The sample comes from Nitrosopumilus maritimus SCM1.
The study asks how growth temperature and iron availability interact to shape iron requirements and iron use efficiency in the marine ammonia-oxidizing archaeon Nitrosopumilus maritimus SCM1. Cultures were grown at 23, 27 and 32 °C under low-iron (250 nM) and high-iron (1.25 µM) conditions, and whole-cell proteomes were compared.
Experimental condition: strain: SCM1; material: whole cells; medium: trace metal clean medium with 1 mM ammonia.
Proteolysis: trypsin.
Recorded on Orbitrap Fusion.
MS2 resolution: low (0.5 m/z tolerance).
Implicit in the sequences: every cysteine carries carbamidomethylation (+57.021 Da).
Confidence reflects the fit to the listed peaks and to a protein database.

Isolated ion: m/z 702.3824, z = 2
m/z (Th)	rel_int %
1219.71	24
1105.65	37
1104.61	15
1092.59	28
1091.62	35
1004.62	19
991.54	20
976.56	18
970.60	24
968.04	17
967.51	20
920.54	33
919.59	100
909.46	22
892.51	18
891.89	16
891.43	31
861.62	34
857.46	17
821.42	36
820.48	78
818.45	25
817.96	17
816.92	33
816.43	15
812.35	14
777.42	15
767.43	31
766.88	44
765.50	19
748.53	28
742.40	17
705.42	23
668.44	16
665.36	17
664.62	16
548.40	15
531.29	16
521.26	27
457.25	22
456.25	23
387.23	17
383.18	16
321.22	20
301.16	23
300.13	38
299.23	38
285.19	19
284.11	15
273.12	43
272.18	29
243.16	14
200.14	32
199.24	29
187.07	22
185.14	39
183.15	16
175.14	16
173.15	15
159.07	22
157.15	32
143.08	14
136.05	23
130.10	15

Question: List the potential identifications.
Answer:
1. ALNWVDAITVSSK | near certain, 99%

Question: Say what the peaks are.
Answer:
  321.22 y3
  521.26 y5
  705.42 y7
  820.48 y8
  919.59 y9
  1105.65 y10
  1219.71 y11
  185.14 b2
  299.23 b3
  130.10 y1-NH3
  967.51 b9-NH3
  157.15 a2
  742.40 a7
  159.07 W immonium
  821.42 y8 iso1
  920.54 y9 iso1

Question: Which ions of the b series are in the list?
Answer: b2 and b3.